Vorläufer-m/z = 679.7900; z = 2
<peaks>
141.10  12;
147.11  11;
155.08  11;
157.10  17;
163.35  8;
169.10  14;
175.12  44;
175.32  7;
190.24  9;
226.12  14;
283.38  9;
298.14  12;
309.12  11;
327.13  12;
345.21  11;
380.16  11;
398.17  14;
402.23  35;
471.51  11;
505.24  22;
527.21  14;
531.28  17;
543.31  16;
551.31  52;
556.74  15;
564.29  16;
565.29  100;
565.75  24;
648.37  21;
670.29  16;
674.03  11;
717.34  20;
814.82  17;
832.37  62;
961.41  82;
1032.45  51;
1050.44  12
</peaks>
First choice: N(deam)GGPAEDADEGPTK (confidence 98%)
PTMs: deamidation on N1
Formula: C54H83N15O26
Calculated monoisotopic mass: 1357.5634 Da
Precursor error: +1.5 ppm
Share of listed intensity explained: 50%
Backbone bonds with an ion: 8 of 13
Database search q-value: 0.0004
From protein: Cell growth-regulating nucleolar protein (Lyar, Q6AYK5)
Taxon: Rattus norvegicus
Observed mass: 1357.565 Da
Residues the ladder does not order: N1-P4, A8-D9, P12-T13
Ion assignments:
141.10 int(PA-CO)
147.11 y1
155.08 int(GP)
169.10 int(PA)
226.12 int(GPA)
298.14 int(PAE)
327.13 b4
345.21 y3
380.16 b5-H2O
398.17 b5
402.23 y4
527.21 b6
531.28 y5
556.74 y11-NH3++
717.34 y7
832.37 y8
961.41 y9
1032.45 y10

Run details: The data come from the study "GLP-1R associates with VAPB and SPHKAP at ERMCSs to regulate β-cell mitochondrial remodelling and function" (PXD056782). Organism(s): Rattus norvegicus. Recorded for this sample: material: beta cell line (insulinoma cells); extract: anti-FLAG co-immunoprecipitate, on-bead tryptic digest. Protease for the digest: trypsin. The spectra come from Q Exactive, and fragmentation was by HCD.